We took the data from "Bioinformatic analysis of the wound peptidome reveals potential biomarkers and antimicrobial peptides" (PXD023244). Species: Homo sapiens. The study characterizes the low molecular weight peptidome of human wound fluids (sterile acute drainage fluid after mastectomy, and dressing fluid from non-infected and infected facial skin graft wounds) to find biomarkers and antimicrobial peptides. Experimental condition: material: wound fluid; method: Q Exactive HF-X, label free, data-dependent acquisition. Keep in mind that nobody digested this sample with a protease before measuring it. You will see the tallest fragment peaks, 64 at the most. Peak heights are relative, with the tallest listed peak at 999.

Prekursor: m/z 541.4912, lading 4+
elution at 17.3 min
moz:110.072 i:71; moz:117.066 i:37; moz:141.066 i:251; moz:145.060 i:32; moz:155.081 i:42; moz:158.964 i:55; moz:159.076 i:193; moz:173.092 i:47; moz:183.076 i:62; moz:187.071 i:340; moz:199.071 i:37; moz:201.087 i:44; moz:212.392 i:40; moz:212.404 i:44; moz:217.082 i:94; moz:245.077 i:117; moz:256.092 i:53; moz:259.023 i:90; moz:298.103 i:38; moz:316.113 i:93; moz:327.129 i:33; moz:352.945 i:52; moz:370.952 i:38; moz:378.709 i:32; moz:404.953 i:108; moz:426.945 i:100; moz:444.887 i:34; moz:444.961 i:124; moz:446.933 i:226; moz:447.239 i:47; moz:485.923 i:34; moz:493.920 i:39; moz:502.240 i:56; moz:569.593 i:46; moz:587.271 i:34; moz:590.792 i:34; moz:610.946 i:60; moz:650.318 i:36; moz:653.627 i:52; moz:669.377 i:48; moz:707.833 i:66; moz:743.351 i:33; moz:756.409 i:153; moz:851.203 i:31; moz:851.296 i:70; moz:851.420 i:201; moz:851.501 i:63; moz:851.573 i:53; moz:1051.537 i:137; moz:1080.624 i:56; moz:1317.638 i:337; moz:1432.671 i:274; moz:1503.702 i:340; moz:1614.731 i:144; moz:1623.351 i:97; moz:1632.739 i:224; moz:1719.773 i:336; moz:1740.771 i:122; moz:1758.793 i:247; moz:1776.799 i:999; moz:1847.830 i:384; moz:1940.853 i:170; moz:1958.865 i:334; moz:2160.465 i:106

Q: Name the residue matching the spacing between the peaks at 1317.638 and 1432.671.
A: Here the gap is 115.033, a match for aspartate (D) with its residue mass of 115.027.

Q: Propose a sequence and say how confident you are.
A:
1) ADEAGSEADHEGTHSTKRGHA (prob. 0.99)

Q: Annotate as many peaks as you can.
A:
m/z 669.377: y6
m/z 756.409: y7
m/z 378.709: y7 2+
m/z 447.239: y8 2+
m/z 1051.537: y10
m/z 590.792: y11 2+
m/z 1317.638: y12
m/z 1432.671: y13
m/z 1503.702: y14
m/z 1632.739: y15
m/z 1719.773: y16
m/z 1776.799: y17
m/z 1847.830: y18
m/z 187.071: b2
m/z 316.113: b3
m/z 650.318: y12-H2O 2+
m/z 707.833: y13-H2O 2+
m/z 743.351: y14-H2O 2+
m/z 1614.731: y15-H2O
m/z 1758.793: y17-H2O
m/z 1958.865: y19-H2O
m/z 298.103: b3-H2O
m/z 159.076: a2
m/z 117.066: int GS-CO
m/z 145.060: int GS
m/z 173.092: int EA-CO
m/z 183.076: int EA-H2O
m/z 199.071: int SE-H2O
m/z 201.087: int EA
m/z 217.082: int SE
m/z 245.077: int DE
m/z 110.072: immonium H

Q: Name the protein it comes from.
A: Fibrinogen alpha chain (FGA, P02671), residues 604 to 624.

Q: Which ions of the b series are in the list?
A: b2 and b3.

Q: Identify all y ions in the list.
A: y6, y7, y8, y10, y11, y12, y13, y14, y15, y16, y17 and y18.